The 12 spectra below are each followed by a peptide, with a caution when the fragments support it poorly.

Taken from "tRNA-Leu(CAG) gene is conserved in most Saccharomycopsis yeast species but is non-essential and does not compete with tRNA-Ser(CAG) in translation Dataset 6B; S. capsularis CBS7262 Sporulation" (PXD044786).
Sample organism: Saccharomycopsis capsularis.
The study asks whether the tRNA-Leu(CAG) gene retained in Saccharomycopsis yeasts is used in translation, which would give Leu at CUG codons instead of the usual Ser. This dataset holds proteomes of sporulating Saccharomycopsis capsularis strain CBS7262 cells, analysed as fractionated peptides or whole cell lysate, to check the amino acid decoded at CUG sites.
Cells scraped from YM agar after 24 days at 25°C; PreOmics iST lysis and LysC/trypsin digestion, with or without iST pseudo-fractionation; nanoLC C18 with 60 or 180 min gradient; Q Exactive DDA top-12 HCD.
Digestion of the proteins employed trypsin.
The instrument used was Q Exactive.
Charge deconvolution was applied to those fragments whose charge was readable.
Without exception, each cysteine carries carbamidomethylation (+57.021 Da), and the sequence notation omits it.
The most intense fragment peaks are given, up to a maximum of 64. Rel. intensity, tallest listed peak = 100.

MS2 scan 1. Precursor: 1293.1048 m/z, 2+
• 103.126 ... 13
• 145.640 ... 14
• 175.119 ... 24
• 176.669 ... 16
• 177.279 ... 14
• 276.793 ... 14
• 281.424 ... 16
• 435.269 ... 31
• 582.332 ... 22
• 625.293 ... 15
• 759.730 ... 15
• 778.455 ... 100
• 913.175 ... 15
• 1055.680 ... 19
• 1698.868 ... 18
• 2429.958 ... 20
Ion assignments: y1 (175.119) | y3 (435.269) | y4 (582.332) | y6 (778.455)
Hits:
1. FYTEEGNYDLVM(ox)NNTPVFFIR	0.60
2. another sequence or form	0.40

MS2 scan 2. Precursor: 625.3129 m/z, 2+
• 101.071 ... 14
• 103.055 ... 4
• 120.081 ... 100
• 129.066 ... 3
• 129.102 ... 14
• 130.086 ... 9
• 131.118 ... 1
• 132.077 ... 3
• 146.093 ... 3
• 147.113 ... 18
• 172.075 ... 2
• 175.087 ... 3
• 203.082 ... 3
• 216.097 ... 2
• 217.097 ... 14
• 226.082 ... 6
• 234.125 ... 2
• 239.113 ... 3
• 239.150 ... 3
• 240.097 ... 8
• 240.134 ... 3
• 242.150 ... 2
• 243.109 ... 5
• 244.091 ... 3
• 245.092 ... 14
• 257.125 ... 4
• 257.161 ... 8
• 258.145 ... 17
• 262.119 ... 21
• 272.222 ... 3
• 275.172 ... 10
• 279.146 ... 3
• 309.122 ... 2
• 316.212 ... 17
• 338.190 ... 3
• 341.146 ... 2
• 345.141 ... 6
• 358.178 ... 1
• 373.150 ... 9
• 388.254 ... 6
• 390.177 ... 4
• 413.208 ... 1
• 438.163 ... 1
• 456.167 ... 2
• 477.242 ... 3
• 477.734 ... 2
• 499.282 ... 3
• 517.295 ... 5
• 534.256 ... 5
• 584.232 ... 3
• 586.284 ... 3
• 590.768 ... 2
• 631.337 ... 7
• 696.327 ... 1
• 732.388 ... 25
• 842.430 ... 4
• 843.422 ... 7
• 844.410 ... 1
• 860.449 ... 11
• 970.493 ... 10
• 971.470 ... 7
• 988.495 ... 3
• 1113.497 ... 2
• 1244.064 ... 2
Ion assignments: y1 (147.113) | y2 (275.172) | y3 (388.254) | y4 (517.295) | y5 (631.337) | y6 (732.388) | y7 (860.449) | y8 (988.495) | b2 (262.119) | b3 (390.177) | y1-H2O (129.102) | y1-NH3 (130.086) | y2-H2O (257.161) | y2-NH3 (258.145) | y4-H2O (499.282) | y6-NH3²⁺ (358.178) | y7-H2O (842.430) | y7-NH3 (843.422) | y8-H2O (970.493) | y8-NH3 (971.470) | b2-NH3 (245.092) | b3-NH3 (373.150) | a2 (234.125) | internal TN (216.097) | internal NE-H2O (226.082) | internal LQ (242.150) | internal NQ (243.109) | internal NE (244.091) | internal QQ (257.125) | internal TNE (345.141) | imm(Q) (101.071) | imm(F) (120.081)
Hits:
1. FNQQTNELQK	0.99
Theoretical neutral mass: 1248.6099 Da | Cleavages seen: 8 of 9 | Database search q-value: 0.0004

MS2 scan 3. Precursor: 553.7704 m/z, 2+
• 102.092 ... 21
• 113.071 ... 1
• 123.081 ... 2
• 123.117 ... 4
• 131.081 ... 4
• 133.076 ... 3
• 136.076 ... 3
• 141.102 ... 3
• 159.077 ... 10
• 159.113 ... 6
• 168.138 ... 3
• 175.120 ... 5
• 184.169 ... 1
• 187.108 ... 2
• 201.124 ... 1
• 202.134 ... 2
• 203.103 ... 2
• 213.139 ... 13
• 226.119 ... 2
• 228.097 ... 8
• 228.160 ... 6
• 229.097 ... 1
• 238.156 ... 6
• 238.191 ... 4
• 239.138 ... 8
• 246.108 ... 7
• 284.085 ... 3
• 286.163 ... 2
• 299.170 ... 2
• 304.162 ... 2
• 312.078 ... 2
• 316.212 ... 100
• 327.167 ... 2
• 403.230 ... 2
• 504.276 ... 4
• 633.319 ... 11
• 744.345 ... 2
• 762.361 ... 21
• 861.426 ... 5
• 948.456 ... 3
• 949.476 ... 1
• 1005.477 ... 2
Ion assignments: y1 (175.120) | y2 (304.162) | y3 (403.230) | y4 (504.276) | y5 (633.319) | y6 (762.361) | y7 (861.426) | y8 (948.456) | y9 (1005.477) | b2 (159.077) | b3 (246.108) | y6-H2O (744.345) | b3-H2O (228.097) | b4-H2O (327.167) | a2 (131.081)
Hits:
1. TGSVEETVER	0.99
Theoretical neutral mass: 1105.5251 Da | Cleavages seen: 9 of 9 | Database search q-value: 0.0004

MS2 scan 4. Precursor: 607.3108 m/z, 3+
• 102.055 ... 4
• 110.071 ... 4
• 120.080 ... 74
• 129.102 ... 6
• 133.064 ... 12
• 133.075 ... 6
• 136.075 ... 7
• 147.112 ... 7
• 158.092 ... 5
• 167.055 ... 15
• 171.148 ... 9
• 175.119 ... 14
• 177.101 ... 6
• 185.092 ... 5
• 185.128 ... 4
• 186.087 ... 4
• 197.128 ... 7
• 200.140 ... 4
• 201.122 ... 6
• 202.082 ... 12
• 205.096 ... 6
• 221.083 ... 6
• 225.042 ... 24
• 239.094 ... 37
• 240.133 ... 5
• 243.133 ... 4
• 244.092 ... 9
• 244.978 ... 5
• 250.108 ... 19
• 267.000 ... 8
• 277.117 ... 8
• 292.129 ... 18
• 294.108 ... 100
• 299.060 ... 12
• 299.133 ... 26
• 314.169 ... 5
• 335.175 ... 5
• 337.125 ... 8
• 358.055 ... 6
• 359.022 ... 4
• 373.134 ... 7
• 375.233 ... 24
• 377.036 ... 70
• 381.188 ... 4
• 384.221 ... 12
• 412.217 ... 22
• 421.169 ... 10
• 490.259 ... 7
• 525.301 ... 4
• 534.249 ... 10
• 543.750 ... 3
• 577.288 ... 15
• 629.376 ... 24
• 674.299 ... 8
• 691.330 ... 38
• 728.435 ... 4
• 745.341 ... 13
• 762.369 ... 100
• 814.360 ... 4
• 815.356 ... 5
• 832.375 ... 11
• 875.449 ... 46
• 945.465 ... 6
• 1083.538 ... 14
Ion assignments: y1 (175.119) | y3 (375.233) | y4 (490.259) | y5 (577.288) | y6 (691.330) | b3 (292.129) | b4 (421.169) | b5 (534.249) | y1-NH3 (158.092) | y6-NH3 (674.299) | imm(E) (102.055) | imm(F) (120.080)
Hits:
1. SGFELPANIISNSDVTR	0.99
Theoretical neutral mass: 1818.9112 Da | Cleavages seen: 8 of 16 | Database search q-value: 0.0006

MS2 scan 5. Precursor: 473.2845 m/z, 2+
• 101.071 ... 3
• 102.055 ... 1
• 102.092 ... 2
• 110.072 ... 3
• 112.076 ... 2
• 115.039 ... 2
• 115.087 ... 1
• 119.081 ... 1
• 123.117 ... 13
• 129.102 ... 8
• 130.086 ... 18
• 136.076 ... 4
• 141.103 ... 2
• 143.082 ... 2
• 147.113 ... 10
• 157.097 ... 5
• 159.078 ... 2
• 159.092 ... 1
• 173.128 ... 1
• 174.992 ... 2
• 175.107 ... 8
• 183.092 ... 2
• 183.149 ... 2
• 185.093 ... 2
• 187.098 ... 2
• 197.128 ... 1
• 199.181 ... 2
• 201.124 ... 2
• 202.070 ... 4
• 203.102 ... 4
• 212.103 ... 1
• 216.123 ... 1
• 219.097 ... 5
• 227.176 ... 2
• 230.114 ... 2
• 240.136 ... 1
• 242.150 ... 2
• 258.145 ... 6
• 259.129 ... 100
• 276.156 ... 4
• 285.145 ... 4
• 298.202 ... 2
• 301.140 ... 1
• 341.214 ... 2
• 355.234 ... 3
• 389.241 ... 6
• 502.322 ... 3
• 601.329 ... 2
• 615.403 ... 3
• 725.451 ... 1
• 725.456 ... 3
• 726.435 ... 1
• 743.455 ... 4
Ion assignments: y1 (147.113) | y2 (276.156) | y3 (389.241) | y4 (502.322) | y5 (615.403) | y6 (743.455) | b2 (203.102) | y1-H2O (129.102) | y1-NH3 (130.086) | y2-H2O (258.145) | y2-NH3 (259.129) | y6-H2O (725.456) | y6-NH3 (726.435) | b2-H2O (185.093) | a2 (175.107) | internal II-CO (199.181) | internal TQ-H2O (212.103) | internal II (227.176) | internal TQ (230.114) | internal QI (242.150) | internal QII (355.234) | imm(Q) (101.071) | imm(E) (102.055)
Hits:
1. TTQIIIEK	0.99
Theoretical neutral mass: 944.5542 Da | Cleavages seen: 6 of 7 | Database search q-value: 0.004

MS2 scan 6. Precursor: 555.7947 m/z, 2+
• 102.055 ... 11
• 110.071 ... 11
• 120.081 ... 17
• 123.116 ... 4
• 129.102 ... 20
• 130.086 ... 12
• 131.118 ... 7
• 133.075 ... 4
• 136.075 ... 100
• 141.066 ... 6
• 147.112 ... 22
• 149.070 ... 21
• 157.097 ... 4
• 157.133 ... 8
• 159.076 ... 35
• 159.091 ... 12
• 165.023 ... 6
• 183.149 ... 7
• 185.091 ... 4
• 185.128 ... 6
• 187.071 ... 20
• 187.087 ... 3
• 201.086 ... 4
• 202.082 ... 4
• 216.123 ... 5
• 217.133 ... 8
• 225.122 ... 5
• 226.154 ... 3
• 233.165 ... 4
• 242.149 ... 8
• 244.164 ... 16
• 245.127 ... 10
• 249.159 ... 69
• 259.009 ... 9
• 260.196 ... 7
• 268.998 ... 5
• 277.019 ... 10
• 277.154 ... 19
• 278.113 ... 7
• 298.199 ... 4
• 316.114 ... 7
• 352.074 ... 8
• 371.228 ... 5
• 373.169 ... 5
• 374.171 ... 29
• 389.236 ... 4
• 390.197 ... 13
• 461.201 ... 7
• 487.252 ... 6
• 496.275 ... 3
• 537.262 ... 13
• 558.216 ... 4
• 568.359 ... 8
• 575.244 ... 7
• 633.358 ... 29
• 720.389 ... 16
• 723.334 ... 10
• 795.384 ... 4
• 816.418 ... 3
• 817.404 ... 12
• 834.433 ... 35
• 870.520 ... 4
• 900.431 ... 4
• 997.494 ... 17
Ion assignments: y1 (147.112) | y2 (260.196) | y3 (389.236) | y5 (633.358) | y6 (720.389) | y7 (834.433) | y8 (997.494) | b2 (277.154) | y1-H2O (129.102) | y1-NH3 (130.086) | y3-H2O (371.228) | y7-H2O (816.418) | y7-NH3 (817.404) | b3-NH3 (374.171) | b4-NH3 (461.201) | a2 (249.159) | internal SP-CO (157.097) | internal SP (185.091) | internal NS (202.082) | internal PF-CO (217.133) | internal PF (245.127) | internal YN (278.113) | internal PFEI (487.252) | imm(E) (102.055) | imm(F) (120.081) | imm(Y) (136.075)
Hits:
1. IYNSPFEIK	0.99
Theoretical neutral mass: 1109.5757 Da | Cleavages seen: 7 of 8 | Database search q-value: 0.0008

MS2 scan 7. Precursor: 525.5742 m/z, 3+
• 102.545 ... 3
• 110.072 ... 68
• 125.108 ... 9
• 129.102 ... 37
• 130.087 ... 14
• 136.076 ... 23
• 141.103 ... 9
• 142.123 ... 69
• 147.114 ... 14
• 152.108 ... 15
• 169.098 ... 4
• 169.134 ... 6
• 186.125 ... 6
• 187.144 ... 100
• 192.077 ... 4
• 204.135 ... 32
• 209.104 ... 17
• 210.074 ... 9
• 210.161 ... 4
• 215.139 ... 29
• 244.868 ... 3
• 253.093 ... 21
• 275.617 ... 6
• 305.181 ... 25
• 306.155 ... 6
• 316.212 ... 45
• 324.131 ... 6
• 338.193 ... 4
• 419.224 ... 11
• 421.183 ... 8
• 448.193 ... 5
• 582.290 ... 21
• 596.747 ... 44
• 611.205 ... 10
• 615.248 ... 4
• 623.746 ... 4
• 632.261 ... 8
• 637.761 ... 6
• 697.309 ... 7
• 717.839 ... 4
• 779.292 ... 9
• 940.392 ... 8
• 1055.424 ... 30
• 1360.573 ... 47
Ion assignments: y1 (147.114) | y2 (204.135) | y3 (305.181) | y4 (419.224) | y5 (582.290) | y6 (697.309) | y8 (940.392) | y9 (1055.424) | y10²⁺ (596.747) | y11²⁺ (632.261) | y12 (1360.573) | b2 (215.139) | y1-H2O (129.102) | y1-NH3 (130.087) | y2-H2O (186.125) | y11-NH3²⁺ (623.746) | a2 (187.144) | internal PA-CO (141.103) | internal PA (169.098) | internal AH (209.104) | internal HD (253.093) | internal PAH (306.155) | internal AHD (324.131) | internal PAHD (421.183) | imm(H) (110.072) | imm(Y) (136.076)
Hits:
1. ITPAHDENDYNTGK	0.99
Theoretical neutral mass: 1573.7009 Da | Cleavages seen: 11 of 13 | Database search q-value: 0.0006

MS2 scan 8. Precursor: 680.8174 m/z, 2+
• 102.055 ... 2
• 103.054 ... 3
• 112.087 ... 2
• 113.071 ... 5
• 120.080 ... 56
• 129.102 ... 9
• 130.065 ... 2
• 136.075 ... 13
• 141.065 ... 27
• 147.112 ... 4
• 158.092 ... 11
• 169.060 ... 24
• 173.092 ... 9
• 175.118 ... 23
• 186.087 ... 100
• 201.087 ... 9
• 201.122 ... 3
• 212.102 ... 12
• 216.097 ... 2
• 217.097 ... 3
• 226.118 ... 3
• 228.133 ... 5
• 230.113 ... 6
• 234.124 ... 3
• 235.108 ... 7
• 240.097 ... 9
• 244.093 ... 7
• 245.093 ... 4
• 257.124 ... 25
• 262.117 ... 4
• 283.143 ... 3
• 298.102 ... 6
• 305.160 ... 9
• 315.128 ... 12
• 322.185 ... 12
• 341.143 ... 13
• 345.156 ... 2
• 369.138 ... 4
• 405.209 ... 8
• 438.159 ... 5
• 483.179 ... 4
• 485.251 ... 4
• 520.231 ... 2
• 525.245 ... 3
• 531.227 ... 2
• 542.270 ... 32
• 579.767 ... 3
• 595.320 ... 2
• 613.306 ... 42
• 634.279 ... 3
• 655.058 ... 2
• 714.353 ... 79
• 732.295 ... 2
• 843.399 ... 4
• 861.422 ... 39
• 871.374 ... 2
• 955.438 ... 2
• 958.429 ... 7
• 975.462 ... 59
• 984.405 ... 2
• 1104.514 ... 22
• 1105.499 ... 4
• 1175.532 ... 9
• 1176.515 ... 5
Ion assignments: y1 (175.118) | y2 (322.185) | y3 (485.251) | y4 (542.270) | y5 (613.306) | y6 (714.353) | y7 (861.422) | y8 (975.462) | y9 (1104.514) | y10 (1175.532) | b2 (186.087) | b3 (257.124) | y2-NH3 (305.160) | y4-NH3 (525.245) | y8-NH3 (958.429) | y10-NH3²⁺ (579.767) | b2-NH3 (169.060) | b3-NH3 (240.097) | b4-NH3 (369.138) | b5-NH3 (483.179) | a2 (158.092) | internal TA (173.092) | internal AE (201.087) | internal TAG-H2O (212.102) | internal EN-CO (216.097) | internal TAG (230.113) | internal NF-CO (234.124) | internal EN (244.093) | internal NF (262.117) | internal NAE (315.128) | imm(E) (102.055) | imm(R-NH3) (112.087) | imm(F) (120.080) | imm(Y) (136.075)
Hits:
1. ANAENFTAGYFR	0.99
Theoretical neutral mass: 1359.6208 Da | Cleavages seen: 10 of 11 | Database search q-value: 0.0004

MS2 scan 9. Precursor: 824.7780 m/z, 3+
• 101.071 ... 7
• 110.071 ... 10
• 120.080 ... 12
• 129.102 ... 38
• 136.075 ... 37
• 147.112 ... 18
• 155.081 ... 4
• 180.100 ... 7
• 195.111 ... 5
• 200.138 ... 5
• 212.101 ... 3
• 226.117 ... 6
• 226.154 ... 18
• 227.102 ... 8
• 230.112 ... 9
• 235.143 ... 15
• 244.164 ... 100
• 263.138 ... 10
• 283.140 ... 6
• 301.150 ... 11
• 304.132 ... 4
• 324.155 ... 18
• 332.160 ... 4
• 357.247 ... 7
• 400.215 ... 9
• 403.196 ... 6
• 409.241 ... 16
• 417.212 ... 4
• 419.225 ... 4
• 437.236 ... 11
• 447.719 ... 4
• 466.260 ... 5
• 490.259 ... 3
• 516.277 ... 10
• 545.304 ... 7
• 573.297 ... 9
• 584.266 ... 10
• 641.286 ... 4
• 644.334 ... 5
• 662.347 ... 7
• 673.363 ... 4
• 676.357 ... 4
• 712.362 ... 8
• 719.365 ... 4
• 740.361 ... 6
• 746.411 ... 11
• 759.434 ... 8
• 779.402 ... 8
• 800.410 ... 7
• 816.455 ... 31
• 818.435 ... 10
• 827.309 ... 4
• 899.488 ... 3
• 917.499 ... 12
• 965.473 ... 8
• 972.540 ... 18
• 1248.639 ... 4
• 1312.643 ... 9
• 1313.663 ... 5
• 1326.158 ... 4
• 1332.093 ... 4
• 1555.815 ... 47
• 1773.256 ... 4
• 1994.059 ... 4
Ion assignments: y1 (147.112) | y2 (244.164) | y3 (357.247) | y7 (759.434) | y8 (816.455) | y10 (972.540) | y13²⁺ (673.363) | b2 (263.138) | y1-H2O (129.102) | y2-H2O (226.154) | y8-NH3²⁺ (400.215) | b3-H2O (332.160) | a2 (235.143) | internal GPA (226.117) | internal PPE (324.155) | internal PAYA (403.196) | internal AYAI (419.225) | internal PPEI (437.236) | internal PAYAI (516.277) | imm(Q) (101.071) | imm(Y) (136.075)
Hits:
1. YVSTQVVGVPPEIMGVGPAYAIPK	0.90
Theoretical neutral mass: 2471.3134 Da | Cleavages seen: 8 of 23 | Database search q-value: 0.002

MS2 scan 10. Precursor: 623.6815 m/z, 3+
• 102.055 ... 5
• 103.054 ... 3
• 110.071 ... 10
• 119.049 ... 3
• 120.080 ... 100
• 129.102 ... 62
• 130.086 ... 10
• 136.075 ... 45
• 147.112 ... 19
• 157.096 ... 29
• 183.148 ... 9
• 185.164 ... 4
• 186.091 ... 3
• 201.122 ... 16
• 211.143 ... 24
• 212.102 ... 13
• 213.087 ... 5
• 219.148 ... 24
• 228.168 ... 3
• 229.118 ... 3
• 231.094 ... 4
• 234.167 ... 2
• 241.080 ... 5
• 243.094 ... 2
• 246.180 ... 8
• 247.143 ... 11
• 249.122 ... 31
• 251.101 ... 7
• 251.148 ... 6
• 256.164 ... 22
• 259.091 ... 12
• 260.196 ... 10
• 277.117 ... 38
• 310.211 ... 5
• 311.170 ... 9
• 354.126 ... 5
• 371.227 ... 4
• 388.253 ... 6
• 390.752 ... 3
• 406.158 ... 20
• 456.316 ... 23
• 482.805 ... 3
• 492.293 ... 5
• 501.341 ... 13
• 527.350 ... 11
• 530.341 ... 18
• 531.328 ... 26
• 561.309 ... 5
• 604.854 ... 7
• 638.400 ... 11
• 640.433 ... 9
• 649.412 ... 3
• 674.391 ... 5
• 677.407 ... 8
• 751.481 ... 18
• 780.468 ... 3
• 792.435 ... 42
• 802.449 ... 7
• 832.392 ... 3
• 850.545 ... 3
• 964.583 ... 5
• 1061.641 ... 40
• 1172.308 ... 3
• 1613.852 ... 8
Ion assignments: y1 (147.112) | y2 (260.196) | y3 (388.253) | y4 (501.341) | y5 (638.400) | y6 (751.481) | y7 (850.545) | y8 (964.583) | y8²⁺ (482.805) | y9 (1061.641) | y9²⁺ (531.328) | y10²⁺ (604.854) | y13 (1613.852) | b2 (157.096) | b3 (256.164) | y1-NH3 (130.086) | y3-NH3 (371.227) | a2 (129.102) | a3 (228.168) | internal PN (212.102) | internal VF-CO (219.148) | internal EE-CO (231.094) | internal EE-H2O (241.080) | internal VF (247.143) | internal FE-CO (249.122) | internal LH (251.148) | internal EE (259.091) | internal FE (277.117) | internal PNV (311.170) | internal FEE (406.158) | internal LHLQ (492.293) | internal PNVLH (561.309) | internal PNVLHL (674.391) | imm(E) (102.055) | imm(H) (110.071) | imm(F) (120.080)
Hits:
1. GVVFEEFPNVLHLQLK	0.99
Theoretical neutral mass: 1868.0196 Da | Cleavages seen: 12 of 15 | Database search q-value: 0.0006

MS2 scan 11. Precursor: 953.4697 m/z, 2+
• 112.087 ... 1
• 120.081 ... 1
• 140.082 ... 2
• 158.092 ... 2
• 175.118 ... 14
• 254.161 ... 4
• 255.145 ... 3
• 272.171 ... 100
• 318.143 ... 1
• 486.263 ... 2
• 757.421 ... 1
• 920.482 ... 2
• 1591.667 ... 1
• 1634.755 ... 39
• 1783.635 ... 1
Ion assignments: y1 (175.118) | y2 (272.171) | b15 (1634.755) | y1-NH3 (158.092) | y2-H2O (254.161) | y2-NH3 (255.145) | imm(R-NH3) (112.087)
Hits:
1. NPLSNSQITGYDSEKPR	0.60
2. another sequence or form	0.40

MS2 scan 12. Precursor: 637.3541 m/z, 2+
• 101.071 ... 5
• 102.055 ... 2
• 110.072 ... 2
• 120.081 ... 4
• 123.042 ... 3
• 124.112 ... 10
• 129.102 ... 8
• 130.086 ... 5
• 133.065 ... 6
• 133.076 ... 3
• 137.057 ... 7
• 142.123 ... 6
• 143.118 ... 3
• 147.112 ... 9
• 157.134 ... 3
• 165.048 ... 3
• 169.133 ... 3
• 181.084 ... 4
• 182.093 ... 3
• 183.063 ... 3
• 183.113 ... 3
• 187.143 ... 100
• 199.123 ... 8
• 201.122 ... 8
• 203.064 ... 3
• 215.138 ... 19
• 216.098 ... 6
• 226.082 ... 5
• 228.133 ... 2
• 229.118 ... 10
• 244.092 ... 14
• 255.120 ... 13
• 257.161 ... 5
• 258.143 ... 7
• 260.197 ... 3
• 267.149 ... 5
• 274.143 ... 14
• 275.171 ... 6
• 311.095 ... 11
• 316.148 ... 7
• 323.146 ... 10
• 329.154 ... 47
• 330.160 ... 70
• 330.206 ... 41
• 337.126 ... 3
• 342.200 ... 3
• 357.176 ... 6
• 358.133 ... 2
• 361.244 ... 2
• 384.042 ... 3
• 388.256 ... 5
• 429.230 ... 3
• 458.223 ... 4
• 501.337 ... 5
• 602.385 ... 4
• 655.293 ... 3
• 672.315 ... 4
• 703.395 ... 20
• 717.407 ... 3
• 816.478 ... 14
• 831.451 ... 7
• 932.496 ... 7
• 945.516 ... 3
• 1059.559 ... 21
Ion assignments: y1 (147.112) | y2 (260.197) | y3 (361.244) | y6 (602.385) | y7 (717.407) | y8 (831.451) | y9 (932.496) | b2 (229.118) | b3 (342.200) | b6 (672.315) | y1-H2O (129.102) | y1-NH3 (130.086) | b6-NH3 (655.293) | a2 (201.122)
Hits:
1. LDLTNDGALTLK	0.90
Theoretical neutral mass: 1272.6925 Da | Cleavages seen: 8 of 11 | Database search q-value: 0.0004